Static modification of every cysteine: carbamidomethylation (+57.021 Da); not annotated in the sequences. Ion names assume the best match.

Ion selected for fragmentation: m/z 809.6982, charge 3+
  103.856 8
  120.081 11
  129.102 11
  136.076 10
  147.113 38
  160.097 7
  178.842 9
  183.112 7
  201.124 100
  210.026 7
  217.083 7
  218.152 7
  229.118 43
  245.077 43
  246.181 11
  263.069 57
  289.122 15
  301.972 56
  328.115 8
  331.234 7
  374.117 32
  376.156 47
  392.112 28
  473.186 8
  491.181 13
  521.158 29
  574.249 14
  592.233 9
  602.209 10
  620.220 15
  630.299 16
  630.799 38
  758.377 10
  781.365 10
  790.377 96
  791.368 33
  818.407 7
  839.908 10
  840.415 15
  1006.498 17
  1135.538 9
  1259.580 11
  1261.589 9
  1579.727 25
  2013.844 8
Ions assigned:
- y1, 147.113
- y2, 246.181
- y7, 818.407
- y9, 1006.498
- y10, 1135.538
- y14, 1579.727
- y14^2, 790.377
- y15^2, 839.908
- b2, 229.118
- b3, 376.156
- b4, 491.181
- b5, 620.220
- y1-H2O, 129.102
- y14-CH4SO^2, 758.377
- y14-H2O^2, 781.365
- b5-H2O, 602.209
- a2, 201.124
- internal ES, 217.083
- internal DE, 245.077
- internal M[Oxidation]D, 263.069
- internal DEE, 374.117
- internal M[Oxidation]DE, 392.112
- internal DEEV, 473.186
- internal M[Oxidation]DEE, 521.158
- imm(Y), 136.076
- y15^2 isotope, 840.415
Putative IDs:
#1 DIM[Oxidation]DEEVPSM[Oxidation]LESTHNGTYVK 99%
Molecular formula: C101H159N25O40S2
Calculated monoisotopic mass: 2426.0618 Da
Error: +4.5 ppm
Explained intensity: 71%
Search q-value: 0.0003
Observed mass: 2426.073 Da
Stretches of unproven order: D1-I2, P8-L11, S13-T14, H15-Y19

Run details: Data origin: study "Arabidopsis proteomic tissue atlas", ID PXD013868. The sample originates from Arabidopsis thaliana. Sample details: strain: Columbia-0; genotype: wild type. Digestion enzyme: trypsin. The instrument in this experiment was Q Exactive HF; ions were fragmented by HCD.